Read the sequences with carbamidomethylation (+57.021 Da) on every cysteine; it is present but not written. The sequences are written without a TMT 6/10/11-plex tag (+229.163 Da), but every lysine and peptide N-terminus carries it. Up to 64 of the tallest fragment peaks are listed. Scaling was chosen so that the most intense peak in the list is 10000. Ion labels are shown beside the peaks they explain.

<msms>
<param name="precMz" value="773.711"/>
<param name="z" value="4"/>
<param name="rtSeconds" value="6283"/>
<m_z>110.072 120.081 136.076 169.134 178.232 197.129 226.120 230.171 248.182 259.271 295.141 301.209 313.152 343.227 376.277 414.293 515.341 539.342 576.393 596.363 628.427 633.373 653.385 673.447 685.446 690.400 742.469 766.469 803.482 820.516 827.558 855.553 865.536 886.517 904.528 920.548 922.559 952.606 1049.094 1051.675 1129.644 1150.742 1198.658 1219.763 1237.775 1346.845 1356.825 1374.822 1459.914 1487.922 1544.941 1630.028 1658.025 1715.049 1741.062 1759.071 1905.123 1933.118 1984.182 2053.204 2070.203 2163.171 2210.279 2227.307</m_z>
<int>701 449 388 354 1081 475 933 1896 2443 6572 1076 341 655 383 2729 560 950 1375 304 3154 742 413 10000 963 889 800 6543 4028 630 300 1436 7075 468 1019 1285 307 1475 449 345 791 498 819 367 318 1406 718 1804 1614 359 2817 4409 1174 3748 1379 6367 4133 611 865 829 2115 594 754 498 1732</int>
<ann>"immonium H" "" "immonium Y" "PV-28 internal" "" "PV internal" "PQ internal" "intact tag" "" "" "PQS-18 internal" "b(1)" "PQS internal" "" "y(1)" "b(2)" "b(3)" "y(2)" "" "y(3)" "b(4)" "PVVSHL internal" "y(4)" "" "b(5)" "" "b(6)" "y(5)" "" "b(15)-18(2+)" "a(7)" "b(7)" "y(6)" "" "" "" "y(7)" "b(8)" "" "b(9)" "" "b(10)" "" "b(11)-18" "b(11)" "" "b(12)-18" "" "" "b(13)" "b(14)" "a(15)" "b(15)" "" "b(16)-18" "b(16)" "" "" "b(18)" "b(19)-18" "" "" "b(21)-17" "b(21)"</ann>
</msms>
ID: ALTLGGIPVVSHLGLTPQSVGVLGGYK (confident)
Mods: only the fixed ones; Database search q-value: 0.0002; Source protein: 3-methyl-2-oxobutanoate hydroxymethyltransferase (panB, P52996); Species: Bacillus subtilis; Neutral mass: 3090.815 Da; Order not shown by the fragments: H12-L13, P17-Q18, S19-V20

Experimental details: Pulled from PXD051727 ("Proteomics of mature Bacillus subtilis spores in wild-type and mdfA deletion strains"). Sample: Bacillus subtilis PY79. Sample details: strain: PY79; material: mature spores; extract: high pH reversed-phase peptide fraction; fraction: 8. Enzymatic digestion was performed using trypsin. The data come from Orbitrap Fusion.